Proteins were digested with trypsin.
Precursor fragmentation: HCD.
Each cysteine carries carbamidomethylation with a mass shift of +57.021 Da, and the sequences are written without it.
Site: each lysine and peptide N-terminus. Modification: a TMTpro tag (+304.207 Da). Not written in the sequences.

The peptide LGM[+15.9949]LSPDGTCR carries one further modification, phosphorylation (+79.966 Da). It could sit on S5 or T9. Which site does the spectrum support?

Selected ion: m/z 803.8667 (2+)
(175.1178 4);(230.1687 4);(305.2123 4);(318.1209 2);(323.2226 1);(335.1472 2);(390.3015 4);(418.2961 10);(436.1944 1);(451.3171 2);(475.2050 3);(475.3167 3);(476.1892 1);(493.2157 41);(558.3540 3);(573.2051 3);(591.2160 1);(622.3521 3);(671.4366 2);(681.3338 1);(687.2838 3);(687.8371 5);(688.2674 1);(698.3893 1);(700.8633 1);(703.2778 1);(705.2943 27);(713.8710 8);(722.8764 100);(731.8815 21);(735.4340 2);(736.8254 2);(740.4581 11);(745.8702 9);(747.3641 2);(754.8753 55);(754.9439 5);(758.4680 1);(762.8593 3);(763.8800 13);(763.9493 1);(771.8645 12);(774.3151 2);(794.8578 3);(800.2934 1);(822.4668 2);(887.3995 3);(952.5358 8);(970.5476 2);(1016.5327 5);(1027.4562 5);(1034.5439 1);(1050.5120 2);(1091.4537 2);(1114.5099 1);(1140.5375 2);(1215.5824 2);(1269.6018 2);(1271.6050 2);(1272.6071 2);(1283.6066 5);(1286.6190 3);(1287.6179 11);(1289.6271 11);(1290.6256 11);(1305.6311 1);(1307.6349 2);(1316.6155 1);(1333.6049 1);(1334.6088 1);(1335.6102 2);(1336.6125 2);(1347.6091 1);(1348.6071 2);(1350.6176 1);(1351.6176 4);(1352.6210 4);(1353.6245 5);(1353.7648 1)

Evidence: y3+ at 436.1944, y4+ at 493.2157 and y6+ at 705.2943. Fits S5. Does not fit T9. The residue carrying it is S5: LGM[+15.9949]LS[+79.9663]PDGTCR.

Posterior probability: 99%
Explained peaks: y1+ at 175.1178; y2+ at 335.1472; y3+ at 436.1944; y4+ at 493.2157; y6+ at 705.2943; b1+ at 418.2961; b2+ at 475.3167; b3+ at 622.3521; b4+ at 735.4340; b7+ at 1114.5099; y2-NH3+ at 318.1209; y4-H2O+ at 475.2050; y4-NH3+ at 476.1892; y5-NH3+ at 591.2160; y6-H2O+ at 687.2838; y6-NH3+ at 688.2674; y7-H3PO4+ at 774.3151; y8-H3PO4+ at 887.3995; y10-H3PO4+ at 1091.4537; b3-CH4SO+ at 558.3540; b4-CH4SO+ at 671.4366; b7-H3PO4+ at 1016.5327; b7-CH4SO+ at 1050.5120; a1+ at 390.3015; prec-H3PO4++ at 754.8753; prec-CH4SO++ at 771.8645; prec-H2O++ at 794.8578; whole tag at 305.2123